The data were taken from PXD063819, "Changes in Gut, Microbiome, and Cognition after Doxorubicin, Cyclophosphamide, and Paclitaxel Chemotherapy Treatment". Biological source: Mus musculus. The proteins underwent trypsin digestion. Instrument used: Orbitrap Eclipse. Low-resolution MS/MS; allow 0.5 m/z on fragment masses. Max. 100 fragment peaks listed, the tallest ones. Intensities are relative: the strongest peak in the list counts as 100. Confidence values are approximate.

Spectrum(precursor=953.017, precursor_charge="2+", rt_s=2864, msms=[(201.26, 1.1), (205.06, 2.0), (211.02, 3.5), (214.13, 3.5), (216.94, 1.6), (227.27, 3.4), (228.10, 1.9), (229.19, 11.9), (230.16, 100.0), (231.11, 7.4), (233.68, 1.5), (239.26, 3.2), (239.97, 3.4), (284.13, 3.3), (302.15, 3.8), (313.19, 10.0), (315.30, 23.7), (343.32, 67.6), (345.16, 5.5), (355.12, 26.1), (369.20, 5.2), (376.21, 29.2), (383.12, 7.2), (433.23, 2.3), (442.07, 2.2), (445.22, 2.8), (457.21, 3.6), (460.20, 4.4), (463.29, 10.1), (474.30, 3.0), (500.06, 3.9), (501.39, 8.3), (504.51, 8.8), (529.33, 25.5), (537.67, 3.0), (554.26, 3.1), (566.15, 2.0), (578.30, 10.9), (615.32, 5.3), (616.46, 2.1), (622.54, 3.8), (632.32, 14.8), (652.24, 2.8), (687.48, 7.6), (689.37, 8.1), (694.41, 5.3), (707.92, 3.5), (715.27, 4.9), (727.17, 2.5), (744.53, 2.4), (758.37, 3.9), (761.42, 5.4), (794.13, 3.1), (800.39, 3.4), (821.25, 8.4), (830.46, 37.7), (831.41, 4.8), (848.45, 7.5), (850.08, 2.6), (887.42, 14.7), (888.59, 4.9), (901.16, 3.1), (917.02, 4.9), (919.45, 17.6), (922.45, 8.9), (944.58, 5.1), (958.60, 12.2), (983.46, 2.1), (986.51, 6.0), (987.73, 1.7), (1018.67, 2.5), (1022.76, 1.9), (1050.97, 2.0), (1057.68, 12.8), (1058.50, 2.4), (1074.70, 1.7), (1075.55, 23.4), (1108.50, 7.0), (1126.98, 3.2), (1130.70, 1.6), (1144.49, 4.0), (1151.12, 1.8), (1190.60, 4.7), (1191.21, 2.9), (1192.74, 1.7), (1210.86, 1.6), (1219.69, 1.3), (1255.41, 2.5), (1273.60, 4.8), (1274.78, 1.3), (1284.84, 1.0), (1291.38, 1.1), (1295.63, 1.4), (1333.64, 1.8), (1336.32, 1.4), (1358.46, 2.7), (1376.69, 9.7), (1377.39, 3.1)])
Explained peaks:
* 376.21 = y1
* 504.51 = y2
* 632.32 = y3
* 761.42 = y4
* 848.45 = y5
* 919.45 = y6
* 460.20 = y6(2+)
* 1018.67 = y7
* 1075.55 = y8
* 1190.60 = y9
* 1376.69 = y10
* 343.32 = b1
* 529.33 = b2
* 715.27 = b3
* 830.46 = b4
* 887.42 = b5
* 986.51 = b6
* 1057.68 = b7
* 1144.49 = b8
* 1273.60 = b9
* 615.32 = y3-NH3
* 315.30 = a1
* 501.39 = a2
* 687.48 = a3
* 958.60 = a6
* 616.46 = y3-NH3 iso1
* 888.59 = b5 iso1
* 1274.78 = b9 iso1
First choice: (tmt)-LWWDGVASEQQK(tmt) [very high]
Modifications: a TMT 6/10/11-plex tag on the N-terminus and a TMT 6/10/11-plex tag on K12
Calculated mass: 1904.0198 Da
Intensity explained: 50%
Backbone bonds with an ion: 11 of 11
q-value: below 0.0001
Measured neutral mass: 1904.019 Da
Order not fixed by the main ion series: none